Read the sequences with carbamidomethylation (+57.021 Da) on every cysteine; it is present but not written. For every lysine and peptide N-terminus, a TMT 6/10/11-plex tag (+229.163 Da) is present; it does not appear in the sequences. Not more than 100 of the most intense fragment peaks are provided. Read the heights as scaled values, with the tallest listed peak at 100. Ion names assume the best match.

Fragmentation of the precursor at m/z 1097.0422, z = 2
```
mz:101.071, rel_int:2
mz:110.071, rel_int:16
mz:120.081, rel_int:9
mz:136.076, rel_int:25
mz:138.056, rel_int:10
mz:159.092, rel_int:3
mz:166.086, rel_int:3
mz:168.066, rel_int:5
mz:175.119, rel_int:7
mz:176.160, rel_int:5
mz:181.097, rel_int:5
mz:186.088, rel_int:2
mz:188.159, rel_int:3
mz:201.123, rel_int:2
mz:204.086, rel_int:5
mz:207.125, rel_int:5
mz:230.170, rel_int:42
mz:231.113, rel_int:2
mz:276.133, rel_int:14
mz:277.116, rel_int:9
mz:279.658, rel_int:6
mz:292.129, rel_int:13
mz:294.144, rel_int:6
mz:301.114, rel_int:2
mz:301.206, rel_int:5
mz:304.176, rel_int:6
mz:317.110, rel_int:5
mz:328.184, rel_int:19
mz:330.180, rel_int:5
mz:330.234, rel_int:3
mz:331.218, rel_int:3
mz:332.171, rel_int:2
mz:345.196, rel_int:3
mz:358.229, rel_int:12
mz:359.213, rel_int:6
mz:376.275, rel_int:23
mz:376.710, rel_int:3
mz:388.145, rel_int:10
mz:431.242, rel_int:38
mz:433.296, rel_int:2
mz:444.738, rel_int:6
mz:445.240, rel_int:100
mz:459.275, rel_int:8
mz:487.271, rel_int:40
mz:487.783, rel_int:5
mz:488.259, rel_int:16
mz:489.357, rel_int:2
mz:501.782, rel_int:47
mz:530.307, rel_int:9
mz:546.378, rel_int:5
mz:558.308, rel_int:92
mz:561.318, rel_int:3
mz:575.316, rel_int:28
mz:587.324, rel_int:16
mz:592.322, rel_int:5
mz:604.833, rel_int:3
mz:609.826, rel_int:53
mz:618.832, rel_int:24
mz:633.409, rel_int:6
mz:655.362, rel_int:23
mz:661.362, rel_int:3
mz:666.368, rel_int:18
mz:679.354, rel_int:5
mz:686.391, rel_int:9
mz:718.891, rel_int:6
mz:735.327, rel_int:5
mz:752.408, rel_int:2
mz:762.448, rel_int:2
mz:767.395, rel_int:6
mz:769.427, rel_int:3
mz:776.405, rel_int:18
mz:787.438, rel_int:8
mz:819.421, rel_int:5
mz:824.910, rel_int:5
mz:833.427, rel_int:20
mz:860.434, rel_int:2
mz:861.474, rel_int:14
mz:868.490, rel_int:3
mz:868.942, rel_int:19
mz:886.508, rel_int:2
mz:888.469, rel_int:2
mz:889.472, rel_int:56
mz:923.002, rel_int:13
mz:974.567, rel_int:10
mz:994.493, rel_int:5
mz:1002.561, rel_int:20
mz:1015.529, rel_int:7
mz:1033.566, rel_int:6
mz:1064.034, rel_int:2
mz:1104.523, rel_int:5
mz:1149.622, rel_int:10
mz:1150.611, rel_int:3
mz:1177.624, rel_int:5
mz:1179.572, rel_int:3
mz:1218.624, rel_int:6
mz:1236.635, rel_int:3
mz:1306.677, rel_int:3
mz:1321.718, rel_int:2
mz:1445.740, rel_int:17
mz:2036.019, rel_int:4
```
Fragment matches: 101.071 immonium Q; 110.071 immonium H; 120.081 immonium F; 136.076 immonium Y; 166.086 y(1); 186.088 int. NA; 201.123 int. SI; 230.170 whole tag; 276.133 y(2)-H2O; 277.116 y(2)-NH3; 292.129 int. YQ; 294.144 y(2); 301.114 int. DNA; 317.110 int. SDN; 330.234 a(1); 332.171 int. PPH; 358.229 b(1); 388.145 int. SDNA; 459.275 a(2); 487.271 b(2); 530.307 a(3); 558.308 b(3); 575.316 b(8)^2; 592.322 int. PPHIF; 609.826 b(9)-H2O^2; 618.832 b(9)^2; 655.362 b(4); 666.368 b(10)-H2O^2; 679.354 int. PPHIFS; 718.891 b(11)^2; 752.408 b(5); 767.395 b(12)-H2O^2; 776.405 b(12)^2; 824.910 b(13)-NH3^2; 833.427 b(13)^2; 860.434 b(14)-NH3^2; 861.474 a(6); 868.942 b(14)^2; 889.472 b(6); 974.567 a(7); 1002.561 b(7); 1149.622 b(8)
Top hit: QEAPPHIFSISDNAYQF
Reliability: 99%
Other possibilities: nothing close
Calculated mass: 2192.0741 Da
Precursor mass error: -1.9 ppm
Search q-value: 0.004

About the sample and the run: Sample organism: Homo sapiens. Cleaved with trypsin. Spectra were recorded on Q Exactive using HCD fragmentation.